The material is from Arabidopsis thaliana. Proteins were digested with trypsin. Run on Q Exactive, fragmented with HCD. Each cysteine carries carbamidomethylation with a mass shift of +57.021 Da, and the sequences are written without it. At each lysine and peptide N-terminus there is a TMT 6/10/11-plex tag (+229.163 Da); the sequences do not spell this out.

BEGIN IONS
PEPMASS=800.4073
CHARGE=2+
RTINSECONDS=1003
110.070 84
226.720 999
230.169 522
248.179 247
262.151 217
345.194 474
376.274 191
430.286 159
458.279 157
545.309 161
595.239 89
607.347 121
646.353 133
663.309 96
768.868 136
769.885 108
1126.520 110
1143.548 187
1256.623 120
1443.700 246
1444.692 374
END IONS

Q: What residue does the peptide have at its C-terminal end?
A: K, lysine.

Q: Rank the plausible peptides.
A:
1. DLSTMSECAK	confident

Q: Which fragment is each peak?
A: 230.169: intact tag, 345.194: b1, 376.274: y1, 545.309: b3, 430.286: a2, 458.279: b2, 646.353: b4, 607.347: y3

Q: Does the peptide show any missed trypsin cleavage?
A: The peptide contains none.

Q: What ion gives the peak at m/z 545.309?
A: The ion b3 accounts for m/z 545.309: the first 3 residues (DLS), charge 1+.

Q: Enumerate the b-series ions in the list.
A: b1, b2, b3 and b4.

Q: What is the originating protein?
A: Exocyst complex component SEC10a (SEC10a, X5JA13), residues 276 to 285; number of other genes with the same peptide: 7.